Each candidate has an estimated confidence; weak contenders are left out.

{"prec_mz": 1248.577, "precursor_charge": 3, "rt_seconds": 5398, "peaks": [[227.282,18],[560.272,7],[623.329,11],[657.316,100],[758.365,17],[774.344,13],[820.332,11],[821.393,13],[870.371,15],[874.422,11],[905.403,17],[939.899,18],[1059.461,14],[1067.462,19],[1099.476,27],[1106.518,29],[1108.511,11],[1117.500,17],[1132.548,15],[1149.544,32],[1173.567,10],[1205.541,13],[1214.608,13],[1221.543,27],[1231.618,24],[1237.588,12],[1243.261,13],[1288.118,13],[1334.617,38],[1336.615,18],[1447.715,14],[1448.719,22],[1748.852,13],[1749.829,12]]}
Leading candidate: M(ox)SFSSNLNHYGM(ox)THVASVSDVLLDNSFTPPC(cam)QR (fairly confident)
Intensity explained: 54%
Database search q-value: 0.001
From protein: Acetyl-CoA carboxylase 1 (ACACA, Q13085)
Residues: 1200-1232
Fragment assignments: y4 (560.272); y5 (657.316); y6 (758.365); b14++ (820.332); b16++ (905.403); b17-H2O++ (939.899); b20++ (1099.476); y9 (1106.518); b22++ (1205.541); y10 (1221.543); y11 (1334.617); y12 (1447.715); y12 isotope (1448.719); y15 (1748.852)

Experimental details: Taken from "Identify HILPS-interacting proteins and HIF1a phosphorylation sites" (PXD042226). Species of origin: Homo sapiens. Protease for the digest: trypsin. MS/MS on Q Exactive, fragmentation by HCD.